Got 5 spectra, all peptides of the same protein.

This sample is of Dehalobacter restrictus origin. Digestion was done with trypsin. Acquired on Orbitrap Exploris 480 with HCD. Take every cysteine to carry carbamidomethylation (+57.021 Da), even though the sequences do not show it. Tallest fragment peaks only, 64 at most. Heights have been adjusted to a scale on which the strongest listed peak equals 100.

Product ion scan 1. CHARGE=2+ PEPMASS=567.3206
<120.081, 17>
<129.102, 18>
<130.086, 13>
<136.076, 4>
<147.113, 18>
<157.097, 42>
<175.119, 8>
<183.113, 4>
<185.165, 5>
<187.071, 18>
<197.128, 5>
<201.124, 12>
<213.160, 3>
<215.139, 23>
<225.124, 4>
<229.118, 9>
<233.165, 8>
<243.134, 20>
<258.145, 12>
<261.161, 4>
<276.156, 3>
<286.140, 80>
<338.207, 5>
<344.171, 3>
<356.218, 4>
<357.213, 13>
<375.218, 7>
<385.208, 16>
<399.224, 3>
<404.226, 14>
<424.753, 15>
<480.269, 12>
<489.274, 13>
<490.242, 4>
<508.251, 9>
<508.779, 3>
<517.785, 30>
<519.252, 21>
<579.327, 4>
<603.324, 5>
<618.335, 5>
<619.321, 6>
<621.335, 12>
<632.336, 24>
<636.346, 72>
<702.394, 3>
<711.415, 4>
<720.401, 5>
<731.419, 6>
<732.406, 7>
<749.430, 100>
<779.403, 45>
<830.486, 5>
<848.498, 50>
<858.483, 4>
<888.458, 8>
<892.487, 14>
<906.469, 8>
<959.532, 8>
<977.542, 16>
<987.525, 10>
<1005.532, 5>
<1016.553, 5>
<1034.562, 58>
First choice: VGEVIGRFEK (prob. 99%)
Peak labels:
<120.081, 17> imm. F
<129.102, 18> a2
<130.086, 13> y1-NH3
<136.076, 4> none
<147.113, 18> y1
<157.097, 42> b2
<175.119, 8> none
<183.113, 4> none
<185.165, 5> int VI-CO
<187.071, 18> int GE
<197.128, 5> none
<201.124, 12> int EV-CO
<213.160, 3> int VI
<215.139, 23> none
<225.124, 4> none
<229.118, 9> int EV
<233.165, 8> none
<243.134, 20> none
<258.145, 12> a3
<261.161, 4> none
<276.156, 3> y2
<286.140, 80> b3
<338.207, 5> none
<344.171, 3> none
<356.218, 4> none
<357.213, 13> a4
<375.218, 7> y6^2+
<385.208, 16> b4
<399.224, 3> int GEVI
<404.226, 14> none
<424.753, 15> y7^2+
<480.269, 12> y8-H2O^2+
<489.274, 13> y8^2+
<490.242, 4> int GRFE
<508.251, 9> none
<508.779, 3> y9-H2O^2+
<517.785, 30> y9^2+
<519.252, 21> none
<579.327, 4> y4
<603.324, 5> none
<618.335, 5> y5-H2O
<619.321, 6> y5-NH3
<621.335, 12> none
<632.336, 24> none
<636.346, 72> y5
<702.394, 3> none
<711.415, 4> b7
<720.401, 5> none
<731.419, 6> y6-H2O
<732.406, 7> y6-NH3
<749.430, 100> y6
<779.403, 45> none
<830.486, 5> y7-H2O
<848.498, 50> y7
<858.483, 4> b8
<888.458, 8> none
<892.487, 14> none
<906.469, 8> none
<959.532, 8> y8-H2O
<977.542, 16> y8
<987.525, 10> b9
<1005.532, 5> none
<1016.553, 5> y9-H2O
<1034.562, 58> y9

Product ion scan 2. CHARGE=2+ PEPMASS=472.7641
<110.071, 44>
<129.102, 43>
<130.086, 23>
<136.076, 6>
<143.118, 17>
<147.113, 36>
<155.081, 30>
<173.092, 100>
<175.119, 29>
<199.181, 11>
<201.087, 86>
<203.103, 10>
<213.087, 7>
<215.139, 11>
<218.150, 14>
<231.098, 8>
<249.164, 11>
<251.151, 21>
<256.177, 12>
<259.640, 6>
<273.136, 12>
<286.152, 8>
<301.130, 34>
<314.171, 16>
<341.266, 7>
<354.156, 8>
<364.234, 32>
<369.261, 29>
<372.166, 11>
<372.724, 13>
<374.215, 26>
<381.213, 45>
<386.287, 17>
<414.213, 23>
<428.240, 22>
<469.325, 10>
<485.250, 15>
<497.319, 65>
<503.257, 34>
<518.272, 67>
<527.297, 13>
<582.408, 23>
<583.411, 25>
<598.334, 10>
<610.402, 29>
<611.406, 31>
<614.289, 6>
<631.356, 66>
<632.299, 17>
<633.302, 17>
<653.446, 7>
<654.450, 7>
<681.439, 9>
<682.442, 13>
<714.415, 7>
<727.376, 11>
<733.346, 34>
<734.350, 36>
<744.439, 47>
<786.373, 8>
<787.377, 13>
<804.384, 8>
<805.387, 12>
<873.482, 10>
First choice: AEILHYAK (prob. 99%)
Peak labels:
<110.071, 44> imm. H
<129.102, 43> y1-H2O
<130.086, 23> y1-NH3
<136.076, 6> imm. Y
<143.118, 17> none
<147.113, 36> y1
<155.081, 30> none
<173.092, 100> a2
<175.119, 29> none
<199.181, 11> none
<201.087, 86> b2
<203.103, 10> none
<213.087, 7> none
<215.139, 11> none
<218.150, 14> y2
<231.098, 8> none
<249.164, 11> none
<251.151, 21> int LH
<256.177, 12> none
<259.640, 6> y4^2+
<273.136, 12> int HY-CO
<286.152, 8> none
<301.130, 34> int HY
<314.171, 16> b3
<341.266, 7> none
<354.156, 8> none
<364.234, 32> int ILH
<369.261, 29> none
<372.166, 11> int HYA
<372.724, 13> y6^2+
<374.215, 26> none
<381.213, 45> y3
<386.287, 17> none
<414.213, 23> int LHY
<428.240, 22> y7-H2O^2+
<469.325, 10> none
<485.250, 15> int LHYA
<497.319, 65> none
<503.257, 34> none
<518.272, 67> y4
<527.297, 13> int ILHY
<582.408, 23> none
<583.411, 25> none
<598.334, 10> none
<610.402, 29> none
<611.406, 31> none
<614.289, 6> none
<631.356, 66> y5
<632.299, 17> none
<633.302, 17> none
<653.446, 7> none
<654.450, 7> none
<681.439, 9> none
<682.442, 13> none
<714.415, 7> none
<727.376, 11> b6
<733.346, 34> none
<734.350, 36> none
<744.439, 47> y6
<786.373, 8> none
<787.377, 13> none
<804.384, 8> none
<805.387, 12> none
<873.482, 10> y7

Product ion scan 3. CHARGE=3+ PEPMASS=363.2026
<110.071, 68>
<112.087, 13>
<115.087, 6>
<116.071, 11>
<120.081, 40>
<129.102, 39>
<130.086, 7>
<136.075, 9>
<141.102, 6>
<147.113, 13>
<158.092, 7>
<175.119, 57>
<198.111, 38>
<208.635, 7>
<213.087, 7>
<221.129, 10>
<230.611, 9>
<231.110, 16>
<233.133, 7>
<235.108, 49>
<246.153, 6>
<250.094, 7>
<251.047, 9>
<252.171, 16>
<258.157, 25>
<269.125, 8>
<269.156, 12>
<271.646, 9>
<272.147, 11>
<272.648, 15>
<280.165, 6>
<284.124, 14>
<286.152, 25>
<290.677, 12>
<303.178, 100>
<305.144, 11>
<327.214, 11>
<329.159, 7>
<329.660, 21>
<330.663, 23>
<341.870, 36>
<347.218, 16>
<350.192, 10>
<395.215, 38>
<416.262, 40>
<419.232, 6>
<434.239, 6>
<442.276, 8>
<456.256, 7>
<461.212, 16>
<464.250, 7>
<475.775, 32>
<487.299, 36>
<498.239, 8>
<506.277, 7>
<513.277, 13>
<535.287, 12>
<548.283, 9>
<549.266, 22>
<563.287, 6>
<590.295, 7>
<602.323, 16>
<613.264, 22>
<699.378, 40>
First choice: M[+15.9949]LKPDAIQR (prob. 99%)
Peak labels:
<110.071, 68> none
<112.087, 13> imm. R-NH3
<115.087, 6> none
<116.071, 11> none
<120.081, 40> none
<129.102, 39> none
<130.086, 7> none
<136.075, 9> none
<141.102, 6> none
<147.113, 13> none
<158.092, 7> y1-NH3
<175.119, 57> y1
<198.111, 38> none
<208.635, 7> y3^2+
<213.087, 7> none
<221.129, 10> none
<230.611, 9> none
<231.110, 16> none
<233.133, 7> a2
<235.108, 49> none
<246.153, 6> none
<250.094, 7> none
<251.047, 9> none
<252.171, 16> none
<258.157, 25> none
<269.125, 8> none
<269.156, 12> none
<271.646, 9> none
<272.147, 11> none
<272.648, 15> none
<280.165, 6> none
<284.124, 14> int PDA
<286.152, 25> y2-NH3
<290.677, 12> none
<303.178, 100> y2
<305.144, 11> none
<327.214, 11> none
<329.159, 7> none
<329.660, 21> none
<330.663, 23> none
<341.870, 36> prec-CH4SO^3+
<347.218, 16> none
<350.192, 10> y6^2+
<395.215, 38> none
<416.262, 40> y3
<419.232, 6> none
<434.239, 6> none
<442.276, 8> none
<456.256, 7> none
<461.212, 16> none
<464.250, 7> none
<475.775, 32> none
<487.299, 36> y4
<498.239, 8> none
<506.277, 7> none
<513.277, 13> none
<535.287, 12> none
<548.283, 9> none
<549.266, 22> none
<563.287, 6> none
<590.295, 7> none
<602.323, 16> y5
<613.264, 22> none
<699.378, 40> y6

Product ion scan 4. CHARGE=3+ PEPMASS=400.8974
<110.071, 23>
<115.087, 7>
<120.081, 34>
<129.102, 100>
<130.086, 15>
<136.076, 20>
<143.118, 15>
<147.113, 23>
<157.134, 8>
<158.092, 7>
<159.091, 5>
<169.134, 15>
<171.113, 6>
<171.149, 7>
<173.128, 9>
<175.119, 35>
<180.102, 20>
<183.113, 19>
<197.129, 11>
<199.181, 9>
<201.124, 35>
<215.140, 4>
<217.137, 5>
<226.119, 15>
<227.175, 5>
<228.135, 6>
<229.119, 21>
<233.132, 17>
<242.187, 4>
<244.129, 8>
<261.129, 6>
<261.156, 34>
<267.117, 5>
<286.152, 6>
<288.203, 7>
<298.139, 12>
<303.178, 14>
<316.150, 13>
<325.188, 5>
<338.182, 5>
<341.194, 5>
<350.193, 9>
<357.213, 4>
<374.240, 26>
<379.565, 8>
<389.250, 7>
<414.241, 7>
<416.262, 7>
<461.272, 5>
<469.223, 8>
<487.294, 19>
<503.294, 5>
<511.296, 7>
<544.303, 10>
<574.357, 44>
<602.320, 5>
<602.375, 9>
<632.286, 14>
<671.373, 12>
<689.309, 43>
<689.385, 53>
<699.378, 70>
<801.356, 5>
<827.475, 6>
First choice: LM[+15.9949]LKPDAIQR (prob. 99%)
Peak labels:
<110.071, 23> none
<115.087, 7> none
<120.081, 34> none
<129.102, 100> none
<130.086, 15> none
<136.076, 20> none
<143.118, 15> none
<147.113, 23> none
<157.134, 8> none
<158.092, 7> y1-NH3
<159.091, 5> none
<169.134, 15> none
<171.113, 6> none
<171.149, 7> none
<173.128, 9> none
<175.119, 35> y1
<180.102, 20> none
<183.113, 19> none
<197.129, 11> b2-CH4SO
<199.181, 9> none
<201.124, 35> none
<215.140, 4> none
<217.137, 5> none
<226.119, 15> none
<227.175, 5> none
<228.135, 6> none
<229.119, 21> none
<233.132, 17> a2
<242.187, 4> none
<244.129, 8> none
<261.129, 6> b2
<261.156, 34> none
<267.117, 5> none
<286.152, 6> y2-NH3
<288.203, 7> none
<298.139, 12> none
<303.178, 14> y2
<316.150, 13> none
<325.188, 5> none
<338.182, 5> none
<341.194, 5> none
<350.193, 9> y6^2+
<357.213, 4> none
<374.240, 26> none
<379.565, 8> prec-CH4SO^3+
<389.250, 7> none
<414.241, 7> y7^2+
<416.262, 7> y3
<461.272, 5> none
<469.223, 8> none
<487.294, 19> y4
<503.294, 5> none
<511.296, 7> none
<544.303, 10> y9^2+
<574.357, 44> none
<602.320, 5> y5
<602.375, 9> none
<632.286, 14> none
<671.373, 12> none
<689.309, 43> none
<689.385, 53> none
<699.378, 70> y6
<801.356, 5> none
<827.475, 6> y7

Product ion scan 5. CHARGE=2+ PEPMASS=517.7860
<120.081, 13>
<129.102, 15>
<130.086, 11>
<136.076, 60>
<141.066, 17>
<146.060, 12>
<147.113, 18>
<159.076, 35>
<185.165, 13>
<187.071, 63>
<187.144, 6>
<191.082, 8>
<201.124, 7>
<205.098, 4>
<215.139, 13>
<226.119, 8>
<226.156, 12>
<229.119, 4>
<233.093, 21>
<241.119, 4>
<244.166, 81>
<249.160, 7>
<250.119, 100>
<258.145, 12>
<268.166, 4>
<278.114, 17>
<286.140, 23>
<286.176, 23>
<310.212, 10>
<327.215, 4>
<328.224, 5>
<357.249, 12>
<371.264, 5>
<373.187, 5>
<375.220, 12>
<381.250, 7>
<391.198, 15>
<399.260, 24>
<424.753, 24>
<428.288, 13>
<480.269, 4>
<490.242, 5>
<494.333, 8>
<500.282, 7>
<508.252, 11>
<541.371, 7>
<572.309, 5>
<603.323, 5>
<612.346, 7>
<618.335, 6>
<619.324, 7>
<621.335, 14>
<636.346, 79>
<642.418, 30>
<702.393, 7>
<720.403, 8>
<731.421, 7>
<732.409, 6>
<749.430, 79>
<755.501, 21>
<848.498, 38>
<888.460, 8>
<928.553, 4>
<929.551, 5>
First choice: GEVIGRFEK (prob. 99%)
Peak labels:
<120.081, 13> imm. F
<129.102, 15> y1-H2O
<130.086, 11> y1-NH3
<136.076, 60> none
<141.066, 17> none
<146.060, 12> none
<147.113, 18> y1
<159.076, 35> a2
<185.165, 13> none
<187.071, 63> b2
<187.144, 6> none
<191.082, 8> none
<201.124, 7> int EV-CO
<205.098, 4> none
<215.139, 13> none
<226.119, 8> none
<226.156, 12> none
<229.119, 4> int EV
<233.093, 21> none
<241.119, 4> none
<244.166, 81> none
<249.160, 7> none
<250.119, 100> none
<258.145, 12> a3
<268.166, 4> none
<278.114, 17> none
<286.140, 23> b3
<286.176, 23> none
<310.212, 10> none
<327.215, 4> int IGR
<328.224, 5> none
<357.249, 12> none
<371.264, 5> none
<373.187, 5> none
<375.220, 12> y6^2+
<381.250, 7> none
<391.198, 15> none
<399.260, 24> none
<424.753, 24> y7^2+
<428.288, 13> none
<480.269, 4> y8-H2O^2+
<490.242, 5> int GRFE
<494.333, 8> none
<500.282, 7> none
<508.252, 11> none
<541.371, 7> none
<572.309, 5> none
<603.323, 5> none
<612.346, 7> b6
<618.335, 6> y5-H2O
<619.324, 7> y5-NH3
<621.335, 14> none
<636.346, 79> y5
<642.418, 30> none
<702.393, 7> none
<720.403, 8> none
<731.421, 7> y6-H2O
<732.409, 6> y6-NH3
<749.430, 79> y6
<755.501, 21> none
<848.498, 38> y7
<888.460, 8> b8
<928.553, 4> none
<929.551, 5> none

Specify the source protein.
Nucleoside diphosphate kinase (ndk, A0A857DFB3).

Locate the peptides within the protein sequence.
LMLKPDAIQR (6-15), MLKPDAIQR (7-15), VGEVIGRFEK (18-27), GEVIGRFEK (19-27), AEILHYAK (134-141).

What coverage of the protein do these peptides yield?
The peptides cover 28 of the 149 residues, i.e. 19%.